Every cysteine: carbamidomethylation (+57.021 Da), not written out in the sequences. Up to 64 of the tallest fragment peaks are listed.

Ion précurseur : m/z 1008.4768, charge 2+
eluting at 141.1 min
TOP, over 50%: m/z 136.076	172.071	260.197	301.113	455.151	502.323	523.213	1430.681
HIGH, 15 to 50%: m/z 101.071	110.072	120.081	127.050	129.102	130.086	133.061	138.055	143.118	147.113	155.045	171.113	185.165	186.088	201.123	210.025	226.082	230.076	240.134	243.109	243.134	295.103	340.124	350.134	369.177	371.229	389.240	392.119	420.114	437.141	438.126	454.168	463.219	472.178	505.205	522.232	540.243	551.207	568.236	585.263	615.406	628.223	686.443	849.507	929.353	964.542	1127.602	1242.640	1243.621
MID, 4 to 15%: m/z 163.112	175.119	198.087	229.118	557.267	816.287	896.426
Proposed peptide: GNANDIGMDYDYALLELK with an M+1 precursor - good
Modifications: none | Formula: C88H135N21O31S | Monoisotopic mass: 2013.9354 Da | Share of listed intensity explained: 65% | Protein match: Serine protease 23 (PRSS23, O95084) | Residues: 236-253 | Species: Homo sapiens | Order not shown by the fragments: G1-N2, N4-D5, G7-D9
Ions assigned: 147.113: y1 +K; 260.197: y2 +L; 389.240: y3 +E; 502.323: y4 +L; 615.406: y5 +L; 686.443: y6 +A; 849.507: y7 +Y; 964.542: y8 +D; 1127.602: y9 +Y; 1430.681: y12 +GMD; 172.071: b2 +GN; 243.109: b3 +A; 472.178: b5 +ND; 585.263: b6 +I; 129.102: y1-H2O; 130.086: y1-NH3; 371.229: y3-H2O; 155.045: b2-NH3; 226.082: b3-NH3; 340.124: b4-NH3; 454.168: b5-H2O; 455.151: b5-NH3; 568.236: b6-NH3; 557.267: a6; 143.118: int. IG-CO; 171.113: int. IG; 186.088: int. NA; 201.123: int. DI-CO; 229.118: int. DI; 230.076: int. ND; 243.134: int. LE; 301.113: int. AND; 350.134: int. DYA; 463.219: int. DYAL; 136.076: immonium Y

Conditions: Organism of origin: Homo sapiens. For digestion, trypsin was used. The spectra were recorded with HCD fragmentation.